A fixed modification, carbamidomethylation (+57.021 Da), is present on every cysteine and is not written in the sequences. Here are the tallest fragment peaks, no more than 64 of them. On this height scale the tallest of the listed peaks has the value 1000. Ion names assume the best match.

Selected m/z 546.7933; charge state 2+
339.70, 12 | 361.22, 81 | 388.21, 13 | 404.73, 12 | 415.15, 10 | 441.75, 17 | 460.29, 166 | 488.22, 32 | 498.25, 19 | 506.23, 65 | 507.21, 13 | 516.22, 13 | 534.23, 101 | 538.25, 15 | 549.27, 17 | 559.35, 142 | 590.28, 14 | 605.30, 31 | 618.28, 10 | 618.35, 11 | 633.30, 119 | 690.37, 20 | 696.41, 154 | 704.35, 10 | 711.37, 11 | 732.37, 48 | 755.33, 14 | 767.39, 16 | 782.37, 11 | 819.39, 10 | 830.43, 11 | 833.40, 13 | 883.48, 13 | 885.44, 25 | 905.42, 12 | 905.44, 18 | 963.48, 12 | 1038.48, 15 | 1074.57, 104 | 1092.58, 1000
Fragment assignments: 361.22: y3 | 460.29: y4 | 559.35: y5 | 696.41: y6 | 441.75: y8^2 | 534.23: b5 | 633.30: b6 | 732.37: b7 | 339.70: y6-H2O^2 | 516.22: b5-H2O | 506.23: a5 | 605.30: a6 | 1092.58: parent
Candidate: E[-18.0106]VGEHVVSVR
Certainty: likely
Could also be: EVGE[-18.0106]HVVSVR, long shot
Species: Homo sapiens
Observed mass: 1091.572 Da

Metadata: The sample analysed here came from Homo sapiens. Cleaved with trypsin. The spectra were recorded on timsTOF Pro. Where isotope peaks gave a fragment's charge, it was converted to its singly charged m/z.